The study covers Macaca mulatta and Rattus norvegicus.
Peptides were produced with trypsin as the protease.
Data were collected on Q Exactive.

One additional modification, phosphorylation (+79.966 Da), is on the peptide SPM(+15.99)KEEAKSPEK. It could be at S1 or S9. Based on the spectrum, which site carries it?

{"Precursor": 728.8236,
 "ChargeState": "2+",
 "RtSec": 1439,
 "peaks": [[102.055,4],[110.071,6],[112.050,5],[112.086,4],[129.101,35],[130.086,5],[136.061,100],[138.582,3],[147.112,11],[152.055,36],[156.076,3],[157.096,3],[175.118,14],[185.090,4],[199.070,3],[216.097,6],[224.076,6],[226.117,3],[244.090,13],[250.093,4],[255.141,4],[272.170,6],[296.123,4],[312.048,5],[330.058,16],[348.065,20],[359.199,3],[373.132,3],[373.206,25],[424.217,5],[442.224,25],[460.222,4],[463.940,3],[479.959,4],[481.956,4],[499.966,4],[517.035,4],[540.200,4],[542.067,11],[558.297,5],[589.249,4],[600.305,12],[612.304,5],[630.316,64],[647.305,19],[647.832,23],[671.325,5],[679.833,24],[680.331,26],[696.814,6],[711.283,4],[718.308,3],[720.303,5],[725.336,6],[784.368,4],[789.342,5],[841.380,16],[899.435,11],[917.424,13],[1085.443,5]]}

Position of the modification: S9. Written out: SPM(+15.99)KEEAKS(+79.97)PEK. The ion evidence from y4 at 540.200, b7 at 789.342 and b8 at 917.424 matches a modified S9 and not a modification on S1.

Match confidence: 99%
Peak identities: imm E = 102.055 | y1-H2O = 129.101 | y1-NH3 = 130.086 | y1 = 147.112 | a2 = 157.096 | b2 = 185.090 | y3 = 373.206 | y4-H3PO4 = 442.224 | b4 = 460.222 | y4 = 540.200 | prec-H3PO4++ = 679.833 | prec-H3PO4++ iso1 = 680.331 | b6 = 718.308 | prec-NH3++ = 720.303 | b7 = 789.342 | b8-H2O = 899.435 | b8 = 917.424